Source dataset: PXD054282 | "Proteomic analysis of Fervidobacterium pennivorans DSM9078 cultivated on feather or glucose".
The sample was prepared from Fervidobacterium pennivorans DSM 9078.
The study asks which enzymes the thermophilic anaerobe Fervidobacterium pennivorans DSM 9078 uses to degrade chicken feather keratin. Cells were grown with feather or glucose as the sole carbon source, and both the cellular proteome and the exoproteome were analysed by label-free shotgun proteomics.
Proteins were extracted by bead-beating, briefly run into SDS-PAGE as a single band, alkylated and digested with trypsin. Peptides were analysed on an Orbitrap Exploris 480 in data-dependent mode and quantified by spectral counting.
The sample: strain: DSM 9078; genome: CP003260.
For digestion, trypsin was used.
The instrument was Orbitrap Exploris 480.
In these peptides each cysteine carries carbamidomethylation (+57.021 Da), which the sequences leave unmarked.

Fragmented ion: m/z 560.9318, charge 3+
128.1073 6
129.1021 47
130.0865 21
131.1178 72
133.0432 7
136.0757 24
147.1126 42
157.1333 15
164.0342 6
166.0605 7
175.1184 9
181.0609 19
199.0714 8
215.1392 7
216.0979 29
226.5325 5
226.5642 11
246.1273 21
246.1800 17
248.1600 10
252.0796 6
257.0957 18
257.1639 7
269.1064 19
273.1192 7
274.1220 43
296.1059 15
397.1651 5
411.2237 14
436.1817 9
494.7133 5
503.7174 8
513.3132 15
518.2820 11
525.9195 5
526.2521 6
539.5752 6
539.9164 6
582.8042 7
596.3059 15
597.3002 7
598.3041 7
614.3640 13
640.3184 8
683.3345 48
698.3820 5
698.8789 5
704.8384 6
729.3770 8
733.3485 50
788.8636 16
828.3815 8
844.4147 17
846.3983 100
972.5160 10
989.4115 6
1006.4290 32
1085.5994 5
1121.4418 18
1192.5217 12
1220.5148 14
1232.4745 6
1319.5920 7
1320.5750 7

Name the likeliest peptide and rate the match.
* SQGEDEYRGAENVVK: high

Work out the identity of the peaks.
147.1126 y1, 246.1800 y2, 518.2820 y9++, 582.8042 y10++, 640.3184 y11++, 704.8384 y12++, 733.3485 y13++, 216.0979 b2, 273.1192 b3, 129.1021 y1-H2O, 130.0865 y1-NH3, 698.3820 y7-H2O, 788.8636 y14-NH3++, 199.0714 b2-NH3, 136.0757 imm(Y)

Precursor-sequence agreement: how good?
m/z (calc) = 560.9323; error = -0.9 ppm.

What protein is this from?
DUF3798 domain-containing protein (Ferpe_1690, H9UE05), residues 33 to 47.

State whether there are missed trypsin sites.
Cleavage was missed after R8, for a total of 1.

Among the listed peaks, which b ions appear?
b2 and b3.